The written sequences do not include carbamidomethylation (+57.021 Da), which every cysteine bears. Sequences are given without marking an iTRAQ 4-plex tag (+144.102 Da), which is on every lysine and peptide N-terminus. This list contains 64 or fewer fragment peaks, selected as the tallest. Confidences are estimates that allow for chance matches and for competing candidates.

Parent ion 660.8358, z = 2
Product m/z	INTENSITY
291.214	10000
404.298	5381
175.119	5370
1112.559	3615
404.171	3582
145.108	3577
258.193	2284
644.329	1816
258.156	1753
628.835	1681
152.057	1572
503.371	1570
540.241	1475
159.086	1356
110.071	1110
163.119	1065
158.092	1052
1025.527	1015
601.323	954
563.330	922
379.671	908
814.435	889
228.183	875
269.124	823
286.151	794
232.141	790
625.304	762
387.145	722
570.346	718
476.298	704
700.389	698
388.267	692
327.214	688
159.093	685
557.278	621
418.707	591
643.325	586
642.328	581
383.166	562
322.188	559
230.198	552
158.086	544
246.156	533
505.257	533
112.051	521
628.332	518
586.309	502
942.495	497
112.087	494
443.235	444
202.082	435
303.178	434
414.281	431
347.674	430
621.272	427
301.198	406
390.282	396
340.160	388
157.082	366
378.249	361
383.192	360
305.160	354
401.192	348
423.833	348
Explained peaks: y1 +R at 175.119 | y2 +F at 322.188 | y5 +AAV at 563.330 | y6 +H at 700.389 | y7 +N at 814.435 | y8 +Q at 942.495 | b1 +S at 232.141 | b4 +M(ox)QN at 621.272 | b5^2 +H at 379.671 | y1-NH3 at 158.092 | y2-NH3 at 305.160 | y9-CH4SO at 1025.527 | b3-CH4SO at 443.235 | b4-CH4SO at 557.278 | parent-CH4SO^2 at 628.835 | Imm-H at 110.071 | Imm-R-NH3 at 112.087 | whole tag at 145.108
Rank 1: SM(ox)QNHAAVFR
Confidence: 99%
Also possible: none in contention
Monoisotopic mass: 1319.6526 Da
Explained intensity: 28%
Bonds covered: 7 of 9
Source protein: Succinate dehydrogenase [ubiquinone] flavoprotein subunit, mitochondrial (Sdha, Q8K2B3)
Protein positions: 518-527
Protein's organism: Mus musculus
Order taken from the database: A6-V8

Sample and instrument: The sample originates from Mus musculus. Sample details: material: sperm; itraq mix: Cmtm4 knockout and wild type. Digestion enzyme: trypsin. Recorded on Q Exactive.